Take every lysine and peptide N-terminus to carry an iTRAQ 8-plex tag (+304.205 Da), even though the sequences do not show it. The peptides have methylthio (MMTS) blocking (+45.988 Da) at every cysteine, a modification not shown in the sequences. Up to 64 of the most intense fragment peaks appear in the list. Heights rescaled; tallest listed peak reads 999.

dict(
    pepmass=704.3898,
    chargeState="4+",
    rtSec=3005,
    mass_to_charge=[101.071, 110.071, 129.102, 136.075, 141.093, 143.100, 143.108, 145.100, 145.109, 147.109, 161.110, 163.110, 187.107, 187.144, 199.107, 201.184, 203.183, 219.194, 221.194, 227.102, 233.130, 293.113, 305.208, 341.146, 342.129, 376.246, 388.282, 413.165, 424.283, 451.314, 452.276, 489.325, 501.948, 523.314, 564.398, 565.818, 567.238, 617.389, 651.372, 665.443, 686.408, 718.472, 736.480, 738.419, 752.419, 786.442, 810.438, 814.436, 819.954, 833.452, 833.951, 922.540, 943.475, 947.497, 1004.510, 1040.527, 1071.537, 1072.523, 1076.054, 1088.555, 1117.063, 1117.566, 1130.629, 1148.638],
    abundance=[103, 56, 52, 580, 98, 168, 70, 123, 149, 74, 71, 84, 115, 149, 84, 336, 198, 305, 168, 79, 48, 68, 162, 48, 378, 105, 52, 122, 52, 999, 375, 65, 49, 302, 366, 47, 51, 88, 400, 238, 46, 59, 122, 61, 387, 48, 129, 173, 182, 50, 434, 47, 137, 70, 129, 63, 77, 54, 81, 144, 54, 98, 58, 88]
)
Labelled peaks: y(1) +K (451.314); y(2) +L (564.398); y(3) +T (665.443); y(4) +A (736.480); y(6) +DA (922.540); y(8) +PE (1148.638); b(1) +F (452.276); b(2) +A (523.314); b(3) +Q (651.372); b(4) +Y (814.436); b(5) +E (943.475); b(6) +Q (1071.537); b(7)++ +K (752.419); b(8)++ +Y (833.951); b(11)++ +PED (1004.510); y(4)-H2O (718.472); y(8)-H2O (1130.629); y(8)-H2O++ (565.818); b(14)-H2O++ (1117.063); b(14)-NH3++ (1117.566); a(1) (424.283); a(4) (786.442); internal-PE-CO (199.107); internal-PE (227.102); internal-YE (293.113); internal-PED (342.129); internal-PEDA (413.165); immonium Q (101.071); immonium Y (136.075); tag ion (305.208)
Candidates, best first:
1) FAQYEQKYPEDAATLK [0.99]
Precursor mass error: -2.4 ppm | Share of listed intensity explained: 63% | Bond coverage: 14 of 15 | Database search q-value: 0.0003

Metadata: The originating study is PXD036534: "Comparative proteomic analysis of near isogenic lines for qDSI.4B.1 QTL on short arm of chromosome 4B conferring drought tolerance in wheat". Sample from Triticum aestivum. Near-isogenic wheat lines differing at the drought tolerance QTL qDSI.4B.1 on chromosome 4BS (tolerant versus susceptible isolines) were grown under well-watered or drought stress conditions, and flag leaves were sampled 7 days after anthesis. Leaf proteomes were compared by iTRAQ 8-plex labelling to find proteins behind the tolerance, with three biological replicates. Sample details: strain: near-isogenic line pair qDSI.4B.1-8; material: flag leaf; time: 7 days after anthesis; fraction: 8. Digestion was done with trypsin. These spectra were measured on Q Exactive HF.